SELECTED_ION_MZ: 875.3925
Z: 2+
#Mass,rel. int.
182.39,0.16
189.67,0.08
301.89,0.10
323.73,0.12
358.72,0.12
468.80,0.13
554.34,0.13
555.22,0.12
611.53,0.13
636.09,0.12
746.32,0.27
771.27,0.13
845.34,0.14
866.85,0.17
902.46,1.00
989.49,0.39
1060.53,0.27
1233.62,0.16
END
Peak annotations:
902.46	y8
989.49	y9 +S
1060.53	y10 +A
Match: ASGESEEASPSLTAEER (prob. 0.60); something else (prob. 0.40)
Precursor neutral mass: 1748.770 Da

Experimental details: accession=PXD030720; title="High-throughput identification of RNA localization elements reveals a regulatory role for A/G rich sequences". The sample under study is from Mus musculus. Sample conditions: material: RNA pull-down eluate from differentiated neuronal cell lysate; extract: desthiobiotinylated RNA affinity purification. Digested with trypsin. Acquisition was done on Q Exactive HF. Fragment m/z values are singly charged equivalents where a charge could be assigned, and as recorded otherwise.